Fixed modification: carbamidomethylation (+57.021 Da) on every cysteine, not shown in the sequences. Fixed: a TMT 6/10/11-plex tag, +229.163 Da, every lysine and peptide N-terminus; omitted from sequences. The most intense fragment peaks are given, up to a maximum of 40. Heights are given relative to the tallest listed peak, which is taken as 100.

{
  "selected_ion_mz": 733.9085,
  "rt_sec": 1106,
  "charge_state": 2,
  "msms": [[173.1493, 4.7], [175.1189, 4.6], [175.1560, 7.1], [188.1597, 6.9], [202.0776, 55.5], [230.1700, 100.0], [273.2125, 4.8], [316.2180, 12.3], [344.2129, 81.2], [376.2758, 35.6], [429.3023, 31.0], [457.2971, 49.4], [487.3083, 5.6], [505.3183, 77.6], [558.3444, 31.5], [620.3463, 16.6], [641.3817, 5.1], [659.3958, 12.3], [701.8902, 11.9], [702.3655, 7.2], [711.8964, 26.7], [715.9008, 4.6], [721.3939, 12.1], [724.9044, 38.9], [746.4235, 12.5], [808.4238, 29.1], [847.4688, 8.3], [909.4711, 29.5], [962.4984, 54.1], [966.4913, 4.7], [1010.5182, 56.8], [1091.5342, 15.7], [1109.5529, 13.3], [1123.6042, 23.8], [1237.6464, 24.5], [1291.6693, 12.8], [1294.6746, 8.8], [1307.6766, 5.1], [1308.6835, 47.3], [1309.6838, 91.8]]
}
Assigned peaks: 376.2758 is y1 | 505.3183 is y2 | 620.3463 is y3 | 721.3939 is y4 | 808.4238 is y5 | 909.4711 is y6 | 1010.5182 is y7 | 1123.6042 is y8 | 344.2129 is b1 | 457.2971 is b2 | 558.3444 is b3 | 659.3958 is b4 | 746.4235 is b5 | 847.4688 is b6 | 962.4984 is b7 | 1091.5342 is b8 | 487.3083 is y2-H2O | 641.3817 is b4-H2O | 316.2180 is a1 | 429.3023 is a2 | 724.9044 is precursor-H2O++ | 230.1700 is whole tag
Putative IDs:
#1 NITTSTDEK, 99%
Mods: only the fixed ones
Calculated monoisotopic mass: 1465.8030 Da
Backbone bonds with an ion: 8 of 8
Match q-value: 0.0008
Precursor neutral mass: 1465.802 Da
Stretches of unproven order: none

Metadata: The sample under study is from Chryseobacterium sp. P567. Sample details: strain: WX1; material: cells; time: 24 h; medium: doxycycline degradation medium. Proteins were cut into peptides with trypsin. Mass spectrometer: Orbitrap Exploris 480. Fragmentation method: HCD.